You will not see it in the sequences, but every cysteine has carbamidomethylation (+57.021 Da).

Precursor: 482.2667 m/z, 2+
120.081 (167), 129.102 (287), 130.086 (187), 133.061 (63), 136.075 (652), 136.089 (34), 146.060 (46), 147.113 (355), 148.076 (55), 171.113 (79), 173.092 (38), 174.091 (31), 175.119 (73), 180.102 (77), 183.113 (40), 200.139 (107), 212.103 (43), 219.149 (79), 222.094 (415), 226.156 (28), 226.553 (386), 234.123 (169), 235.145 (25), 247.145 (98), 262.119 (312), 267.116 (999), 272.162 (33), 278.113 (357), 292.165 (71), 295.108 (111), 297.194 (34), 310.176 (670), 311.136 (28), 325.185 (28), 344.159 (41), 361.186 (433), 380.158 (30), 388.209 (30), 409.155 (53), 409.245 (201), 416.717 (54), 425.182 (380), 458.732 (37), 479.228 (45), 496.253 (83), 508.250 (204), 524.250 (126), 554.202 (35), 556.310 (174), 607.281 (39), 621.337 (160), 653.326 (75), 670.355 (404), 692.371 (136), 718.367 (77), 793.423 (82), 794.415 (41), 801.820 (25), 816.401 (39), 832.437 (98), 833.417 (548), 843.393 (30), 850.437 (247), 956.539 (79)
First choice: IGTALFGER
Posterior probability: 0.99
Mods: none; Formula: C43H70N12O13; Calculated monoisotopic mass: 962.5185 Da; Intensity explained: 24%; Neutral mass: 962.519 Da
Fragment annotation:
833.417,y8-NH3
361.186,y3
850.437,y8
508.250,y4
120.081,imm(F)
621.337,y5
692.371,y6
832.437,y8-H2O
793.423,y7
171.113,b2
175.119,y1
416.717,y8-H2O^2
344.159,y3-NH3
272.162,b3
388.209,y7-H2O^2
325.185,b4-H2O
Likely co-fragmented peptide: MYNFVYK (2+, m/z 482.73): y1 147.113, y2 310.176, b3 409.155, y3 409.245, y4 556.310, y5 670.355

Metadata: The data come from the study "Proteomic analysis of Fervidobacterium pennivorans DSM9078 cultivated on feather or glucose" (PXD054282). organism=Fervidobacterium pennivorans DSM 9078. Sample conditions: strain: DSM 9078; genome: CP003260. The enzyme used for digestion was trypsin. The instrument was Orbitrap Exploris 480.